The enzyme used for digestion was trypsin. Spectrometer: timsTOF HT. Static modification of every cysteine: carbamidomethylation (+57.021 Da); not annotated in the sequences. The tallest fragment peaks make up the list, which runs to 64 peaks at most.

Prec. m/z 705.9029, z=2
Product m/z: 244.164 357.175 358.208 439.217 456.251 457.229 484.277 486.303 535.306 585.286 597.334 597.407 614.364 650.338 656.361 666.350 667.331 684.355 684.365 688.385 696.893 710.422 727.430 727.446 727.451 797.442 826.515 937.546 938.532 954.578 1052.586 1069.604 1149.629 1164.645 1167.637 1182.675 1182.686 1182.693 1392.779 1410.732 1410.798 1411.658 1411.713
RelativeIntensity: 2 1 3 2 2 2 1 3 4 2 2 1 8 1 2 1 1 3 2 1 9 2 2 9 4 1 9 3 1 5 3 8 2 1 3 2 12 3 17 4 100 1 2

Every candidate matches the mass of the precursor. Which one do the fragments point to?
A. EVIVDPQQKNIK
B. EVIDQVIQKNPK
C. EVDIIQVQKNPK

Selected: B, EVIDQVIQKNPK.

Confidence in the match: 99%
Explained peaks: 1410.80 -> precursor | 1182.69 -> y10 | 696.89 -> precursor-H2O^2 | 727.45 -> y6 | 826.52 -> y7 | 1069.60 -> y9 | 614.36 -> y5 | 954.58 -> y8 | 535.31 -> y9^2 | 1052.59 -> y9-NH3 | 937.55 -> y8-NH3 | 684.36 -> b6 | 486.30 -> y4 | 358.21 -> y3 | 1167.64 -> b10 | 585.29 -> b5 | 656.36 -> a6 | 439.22 -> b4-H2O | 710.42 -> y6-NH3 | 457.23 -> b4 | 597.33 -> y5-NH3 | 1149.63 -> b10-H2O | 244.16 -> y2 | 357.18 -> int IDQ | 797.44 -> b7 | 666.35 -> b6-H2O | 667.33 -> b6-NH3